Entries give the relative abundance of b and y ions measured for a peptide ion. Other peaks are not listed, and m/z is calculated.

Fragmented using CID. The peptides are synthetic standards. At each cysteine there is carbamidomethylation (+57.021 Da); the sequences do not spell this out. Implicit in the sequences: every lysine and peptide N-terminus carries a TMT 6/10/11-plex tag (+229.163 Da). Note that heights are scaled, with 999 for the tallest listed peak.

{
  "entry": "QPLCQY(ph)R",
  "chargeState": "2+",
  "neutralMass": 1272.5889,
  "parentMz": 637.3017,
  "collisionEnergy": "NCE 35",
  "data": [[358.229,559,"b1"],[418.149,90,"y2"],[455.282,10,"b2"],[458.691,50,"y6²⁺"],[546.207,30,"y3"],[568.366,120,"b3"],[706.238,60,"y4"],[728.396,90,"b4"],[819.322,30,"y5"],[856.455,110,"b5"],[916.375,999,"y6"],[1099.484,60,"b6"]]
}

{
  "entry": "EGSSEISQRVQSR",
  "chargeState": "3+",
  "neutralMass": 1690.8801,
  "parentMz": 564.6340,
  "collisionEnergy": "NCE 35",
  "data": [[175.119,30,"y1"],[245.143,20,"y4²⁺"],[262.151,40,"y2"],[359.213,60,"b1"],[387.222,30,"y6²⁺"],[390.210,80,"y3"],[416.234,50,"b2"],[430.738,40,"y7²⁺"],[487.281,999,"y8²⁺"],[489.278,170,"y4"],[503.266,50,"b3"],[551.802,30,"y9²⁺"],[590.298,80,"b4"],[595.318,20,"y10²⁺"],[602.312,160,"b9²⁺"],[638.834,30,"y11²⁺"],[651.846,100,"b10²⁺"],[667.345,310,"y12²⁺"],[715.875,230,"b11²⁺"],[719.341,819,"b5"],[759.391,410,"b12²⁺"],[832.425,120,"b6"],[919.457,30,"b7"],[1047.516,10,"b8"]]
}

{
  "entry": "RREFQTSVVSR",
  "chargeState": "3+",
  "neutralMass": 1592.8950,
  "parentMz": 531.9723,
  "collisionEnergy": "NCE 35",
  "data": [[175.119,333,"y1"],[230.648,166,"y4²⁺"],[262.151,48,"y2"],[271.690,999,"b2²⁺"],[274.164,24,"y5²⁺"],[336.211,71,"b3²⁺"],[361.219,143,"y3"],[386.271,119,"b1"],[388.717,71,"y7²⁺"],[409.745,143,"b4²⁺"],[460.288,285,"y4"],[462.251,71,"y8²⁺"],[473.775,500,"b5²⁺"],[524.298,24,"b6²⁺"],[542.372,48,"b2"],[547.320,309,"y5"],[567.815,143,"b7²⁺"],[604.823,262,"y10²⁺"],[617.349,666,"b8²⁺"],[648.367,380,"y6"],[666.883,785,"b9²⁺"],[671.415,95,"b3"],[710.399,809,"b10²⁺"],[776.426,119,"y7"],[923.495,238,"y8"],[1052.537,166,"y9"]]
}

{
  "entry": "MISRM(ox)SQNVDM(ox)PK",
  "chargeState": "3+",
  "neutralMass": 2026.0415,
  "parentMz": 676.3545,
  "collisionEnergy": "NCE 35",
  "data": [[473.328,10,"y2"],[620.364,30,"y3"],[655.818,999,"y9²⁺"],[704.350,50,"b10²⁺"]]
}

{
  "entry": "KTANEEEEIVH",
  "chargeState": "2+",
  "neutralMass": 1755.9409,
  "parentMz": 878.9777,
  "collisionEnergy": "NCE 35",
  "data": [[501.803,20,"b5²⁺"],[566.324,30,"b6²⁺"],[587.428,20,"b1"],[626.314,10,"y5"],[630.845,80,"b7²⁺"],[695.367,799,"b8²⁺"],[751.909,999,"b9²⁺"],[755.357,10,"y6"],[801.443,779,"b10²⁺"],[1002.598,20,"b5"],[1131.641,30,"b6"],[1170.527,10,"y10"],[1260.684,30,"b7"],[1389.726,50,"b8"],[1502.810,110,"b9"],[1601.879,150,"b10"]]
}

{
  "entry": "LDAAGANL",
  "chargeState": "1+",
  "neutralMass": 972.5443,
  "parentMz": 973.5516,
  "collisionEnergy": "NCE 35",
  "data": [[343.254,110,"b1"],[458.281,999,"b2"],[529.318,460,"b3"],[600.355,559,"b4"],[657.377,649,"b5"],[728.414,859,"b6"],[842.457,889,"b7"]]
}

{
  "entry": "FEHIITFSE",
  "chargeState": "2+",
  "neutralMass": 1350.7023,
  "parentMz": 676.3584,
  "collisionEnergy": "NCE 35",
  "data": [[235.092,140,"y2"],[378.716,300,"b4²⁺"],[382.161,60,"y3"],[423.721,20,"y7²⁺"],[435.258,380,"b5²⁺"],[483.209,200,"y4"],[485.782,260,"b6²⁺"],[488.243,20,"y8²⁺"],[506.281,80,"b2"],[559.316,280,"b7²⁺"],[596.293,180,"y5"],[602.832,999,"b8²⁺"],[643.340,360,"b3"],[709.377,20,"y6"],[756.424,400,"b4"],[869.508,899,"b5"],[970.556,180,"b6"],[1117.624,40,"b7"],[1204.656,20,"b8"]]
}

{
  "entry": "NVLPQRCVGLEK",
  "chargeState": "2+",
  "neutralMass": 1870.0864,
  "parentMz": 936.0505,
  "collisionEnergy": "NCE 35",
  "data": [[344.213,400,"b1"],[376.276,430,"y1"],[443.282,490,"b2"],[505.318,200,"y2"],[545.816,30,"y7²⁺"],[556.366,879,"b3"],[598.842,40,"b8²⁺"],[618.402,80,"y3"],[627.353,70,"b9²⁺"],[653.418,10,"b4"],[658.371,110,"y9²⁺"],[675.424,340,"y4"],[683.895,70,"b10²⁺"],[714.913,210,"y10²⁺"],[748.416,420,"b11²⁺"],[764.448,60,"y11²⁺"],[774.492,110,"y5"],[781.477,60,"b5"],[937.578,10,"b6"],[1090.624,80,"y7"],[1097.609,50,"b7"],[1196.677,100,"b8"],[1218.683,30,"y8"],[1253.699,90,"b9"],[1315.735,999,"y9"],[1366.783,160,"b10"],[1428.819,280,"y10"],[1495.825,709,"b11"],[1527.888,100,"y11"]]
}